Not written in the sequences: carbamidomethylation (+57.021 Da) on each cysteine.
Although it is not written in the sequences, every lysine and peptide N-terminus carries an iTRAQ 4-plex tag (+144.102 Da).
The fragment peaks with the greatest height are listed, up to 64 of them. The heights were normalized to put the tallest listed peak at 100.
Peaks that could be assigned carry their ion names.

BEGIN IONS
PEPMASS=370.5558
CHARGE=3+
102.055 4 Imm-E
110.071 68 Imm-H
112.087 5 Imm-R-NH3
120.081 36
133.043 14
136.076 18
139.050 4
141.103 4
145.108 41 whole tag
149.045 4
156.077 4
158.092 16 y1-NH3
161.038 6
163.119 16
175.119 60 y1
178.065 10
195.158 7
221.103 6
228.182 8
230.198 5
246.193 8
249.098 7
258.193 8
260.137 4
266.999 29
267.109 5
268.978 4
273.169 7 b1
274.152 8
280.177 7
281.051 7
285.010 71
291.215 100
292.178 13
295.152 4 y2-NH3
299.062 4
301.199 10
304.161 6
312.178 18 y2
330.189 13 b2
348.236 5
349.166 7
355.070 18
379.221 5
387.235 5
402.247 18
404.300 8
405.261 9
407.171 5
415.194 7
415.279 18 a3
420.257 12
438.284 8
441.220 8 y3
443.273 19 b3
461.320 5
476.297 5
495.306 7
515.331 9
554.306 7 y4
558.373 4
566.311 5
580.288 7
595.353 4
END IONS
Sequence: QGILLEHR
ID confidence: 0.99
Monoisotopic mass: 1108.6475 Da
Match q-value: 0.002
Source protein: Peroxiredoxin-like 2A (Prxl2a, Q9CYH2)
Position in protein: 181-188
Species: Mus musculus
Residues the ladder does not order: none

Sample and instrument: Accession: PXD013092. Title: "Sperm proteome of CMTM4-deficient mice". Sample origin: Mus musculus. Experimental condition: material: sperm; itraq mix: Cmtm4 knockout and wild type. The proteins had been digested by trypsin. Mass spectrometer: Q Exactive.